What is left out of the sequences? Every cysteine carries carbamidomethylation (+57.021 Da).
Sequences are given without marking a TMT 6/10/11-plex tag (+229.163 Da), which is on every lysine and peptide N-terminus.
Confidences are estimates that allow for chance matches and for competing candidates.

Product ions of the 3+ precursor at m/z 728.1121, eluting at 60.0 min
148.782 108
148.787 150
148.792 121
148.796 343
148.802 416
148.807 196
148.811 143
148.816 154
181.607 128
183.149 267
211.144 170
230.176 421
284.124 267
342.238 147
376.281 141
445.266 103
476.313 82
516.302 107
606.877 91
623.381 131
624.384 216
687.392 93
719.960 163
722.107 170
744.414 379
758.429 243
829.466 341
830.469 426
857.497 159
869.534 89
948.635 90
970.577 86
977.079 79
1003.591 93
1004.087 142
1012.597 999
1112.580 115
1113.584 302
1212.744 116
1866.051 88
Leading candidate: SQALDILTYTNKK (prob. 0.99)
Mods: only the fixed ones
Formula: C90[13C]12H171N20[15N]3O28
Monoisotopic mass: 2181.2978 Da
Error: +7.7 ppm
Intensity explained: 21%
Bond coverage: 7 of 12
From protein: Large ribosomal subunit protein uL22 (rplV, P61177)
Observed mass: 2181.314 Da
Order not shown by the fragments: S1-Q2, L4-D5, T8-Y9, T10-K12
Explained peaks: 376.281 y1; 445.266 b2; 516.302 b3; 606.877 y6²⁺; 719.960 y8²⁺; 722.107 p-H2O³⁺; 744.414 b5; 857.497 b6; 869.534 y11²⁺; 948.635 y4; 970.577 b7; 1212.744 y6

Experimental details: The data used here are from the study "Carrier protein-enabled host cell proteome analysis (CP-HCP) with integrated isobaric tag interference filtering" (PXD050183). organism=Escherichia coli. Recorded for this sample: strain: DH5-alpha; material: cell lysate digest; medium: LB broth. The proteins underwent trypsin digestion. The mass spectrometer used was Orbitrap Fusion, with HCD as the fragmentation method.